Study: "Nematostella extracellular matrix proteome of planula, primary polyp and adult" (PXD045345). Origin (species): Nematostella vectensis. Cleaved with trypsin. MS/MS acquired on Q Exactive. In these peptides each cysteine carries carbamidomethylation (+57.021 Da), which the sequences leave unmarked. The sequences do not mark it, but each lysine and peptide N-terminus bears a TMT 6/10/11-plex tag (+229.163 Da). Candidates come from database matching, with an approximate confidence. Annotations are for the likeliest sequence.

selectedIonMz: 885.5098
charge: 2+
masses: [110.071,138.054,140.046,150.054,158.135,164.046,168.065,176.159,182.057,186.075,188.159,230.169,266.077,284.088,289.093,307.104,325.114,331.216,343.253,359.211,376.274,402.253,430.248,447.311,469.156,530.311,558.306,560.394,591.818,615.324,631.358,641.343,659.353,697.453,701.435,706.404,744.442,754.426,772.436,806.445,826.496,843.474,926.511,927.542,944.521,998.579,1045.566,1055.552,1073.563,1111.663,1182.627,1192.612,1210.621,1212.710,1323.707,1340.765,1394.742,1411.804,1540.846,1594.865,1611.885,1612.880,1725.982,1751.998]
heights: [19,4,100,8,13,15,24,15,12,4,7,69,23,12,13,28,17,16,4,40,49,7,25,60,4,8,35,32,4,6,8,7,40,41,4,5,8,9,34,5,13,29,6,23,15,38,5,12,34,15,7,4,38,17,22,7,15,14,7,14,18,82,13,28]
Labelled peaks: y1 = 376.274, y2 = 447.311, y3 = 560.394, y4 = 697.453, y5 = 826.496, y6 = 927.542, y7 = 998.579, y8 = 1111.663, y9 = 1212.710, y10 = 1340.765, y11 = 1411.804, y11^2 = 706.404, b1 = 359.211, b2 = 430.248, b3 = 558.306, b4 = 659.353, b5 = 772.436, b6 = 843.474, b7 = 944.521, b8 = 1073.563, b9 = 1210.621, b10 = 1323.707, b11 = 1394.742, b4-H2O = 641.343, b5-H2O = 754.426, b7-H2O = 926.511, b8-H2O = 1055.552, b9-H2O = 1192.612, a1 = 331.216, a2 = 402.253, a3 = 530.311, a4 = 631.358, a5 = 744.442, a8 = 1045.566, a9 = 1182.627, Imm-H = 110.071, tag ion = 230.169
Peptide: EAQTIATEHLAK, 99%
Formula: C72[13C]8H134N18[15N]2O24
Calculated monoisotopic mass: 1769.0089 Da
Precursor mass error: -2.2 ppm
Explained intensity: 63%
Protein: 14-3-3 domain-containing protein (NEMVEDRAFT_v1g104509, A7S4S2)